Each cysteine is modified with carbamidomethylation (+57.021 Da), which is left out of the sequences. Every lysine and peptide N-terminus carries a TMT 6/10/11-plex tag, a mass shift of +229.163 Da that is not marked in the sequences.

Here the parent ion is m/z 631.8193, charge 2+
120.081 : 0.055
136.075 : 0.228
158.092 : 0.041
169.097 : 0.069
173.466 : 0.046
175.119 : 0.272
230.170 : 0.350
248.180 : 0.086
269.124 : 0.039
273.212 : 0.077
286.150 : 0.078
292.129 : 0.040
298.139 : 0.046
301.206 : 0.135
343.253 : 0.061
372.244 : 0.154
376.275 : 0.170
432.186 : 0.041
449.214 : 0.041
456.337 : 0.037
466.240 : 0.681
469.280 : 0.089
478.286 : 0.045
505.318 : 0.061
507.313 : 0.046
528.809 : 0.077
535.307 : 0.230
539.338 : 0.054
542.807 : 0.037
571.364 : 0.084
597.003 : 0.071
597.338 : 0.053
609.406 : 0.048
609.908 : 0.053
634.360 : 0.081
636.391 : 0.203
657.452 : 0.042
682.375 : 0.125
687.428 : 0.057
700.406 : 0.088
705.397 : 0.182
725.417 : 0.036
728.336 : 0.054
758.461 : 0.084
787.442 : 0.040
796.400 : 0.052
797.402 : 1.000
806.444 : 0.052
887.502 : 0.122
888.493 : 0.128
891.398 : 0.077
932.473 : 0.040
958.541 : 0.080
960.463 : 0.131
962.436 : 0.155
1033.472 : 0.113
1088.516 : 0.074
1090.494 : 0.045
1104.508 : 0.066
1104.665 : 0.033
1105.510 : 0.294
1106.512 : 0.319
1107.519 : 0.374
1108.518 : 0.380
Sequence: AAYFDYQR (confident, 99%)
Modified residues: only the fixed ones
Mass error: -4.3 ppm
Share of listed intensity explained: 50%
Bond coverage: 7 of 7
Source protein: Mitochondrial import receptor subunit TOM20 (CTHT_0034620, G0S6E4)
Position in protein: 26-33
Peak assignments:
m/z 175.119: y1 +R
m/z 466.240: y3 +YQ
m/z 728.336: y5 +FD
m/z 891.398: y6 +Y
m/z 962.436: y7 +A
m/z 301.206: b1 +A
m/z 372.244: b2 +A
m/z 535.307: b3 +Y
m/z 682.375: b4 +F
m/z 797.402: b5 +D
m/z 960.463: b6 +Y
m/z 1088.516: b7 +Q
m/z 158.092: y1-NH3
m/z 286.150: y2-NH3
m/z 449.214: y3-NH3
m/z 273.212: a1
m/z 507.313: a3
m/z 932.473: a6
m/z 292.129: int. YQ
m/z 120.081: imm(F)
m/z 136.075: imm(Y)
m/z 230.170: tag ion

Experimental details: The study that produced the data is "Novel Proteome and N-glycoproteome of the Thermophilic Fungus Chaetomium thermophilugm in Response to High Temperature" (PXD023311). Species: Thermochaetoides thermophila. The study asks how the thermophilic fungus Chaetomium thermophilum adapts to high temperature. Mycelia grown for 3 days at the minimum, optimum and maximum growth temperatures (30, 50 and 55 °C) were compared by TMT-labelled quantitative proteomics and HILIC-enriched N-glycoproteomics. Sample conditions: strain: CGMCC 3.17990; material: mycelium; medium: CCM medium; time: 3 days growth; temperature: 30, 50 and 55 °C mixed in one TMT set; fraction: 8. Protease used: trypsin. The instrument was Q Exactive Plus, and the fragmentation method was HCD.